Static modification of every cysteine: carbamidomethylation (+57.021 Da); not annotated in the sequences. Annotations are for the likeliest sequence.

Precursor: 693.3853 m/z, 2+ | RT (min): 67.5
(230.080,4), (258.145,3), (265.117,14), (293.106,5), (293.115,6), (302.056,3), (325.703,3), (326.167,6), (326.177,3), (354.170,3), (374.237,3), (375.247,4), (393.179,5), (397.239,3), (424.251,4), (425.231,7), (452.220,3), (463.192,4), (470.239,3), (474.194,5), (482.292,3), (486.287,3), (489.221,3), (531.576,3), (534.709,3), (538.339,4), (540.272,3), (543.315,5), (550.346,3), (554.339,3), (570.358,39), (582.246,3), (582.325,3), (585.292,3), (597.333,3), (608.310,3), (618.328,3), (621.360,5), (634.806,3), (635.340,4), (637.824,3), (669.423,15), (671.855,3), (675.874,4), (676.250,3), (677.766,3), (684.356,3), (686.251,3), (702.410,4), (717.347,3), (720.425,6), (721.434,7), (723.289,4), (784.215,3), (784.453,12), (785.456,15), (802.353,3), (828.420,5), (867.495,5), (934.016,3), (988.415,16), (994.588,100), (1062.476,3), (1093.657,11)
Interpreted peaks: 374.237 (y3 +VQK), 570.358 (y5 +PV), 669.423 (y6 +V), 784.453 (y7 +D), 994.588 (y9 +PI), 1093.657 (y10 +V), 293.115 (b2 +YE), 717.347 (b6), 258.145 (y2-NH3), 265.117 (a2), 326.167 (internal EVP), 424.251 (internal PVVQ), 621.360 (internal PIDVPV)
Best hit: YEVPIDVPVVQK
Reliability: very high, 99%
Formula: C65H104N14O19
Precursor mass error: -3.0 ppm
Share of listed intensity explained: 52%
Backbone bonds with an ion: 6 of 11
Stretches of unproven order: Y1-E2, P4-I5, P8-V9, V10-K12

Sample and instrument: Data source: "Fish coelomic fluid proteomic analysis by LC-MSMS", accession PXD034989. enzyme=trypsin. Acquisition instrument: timsTOF Pro.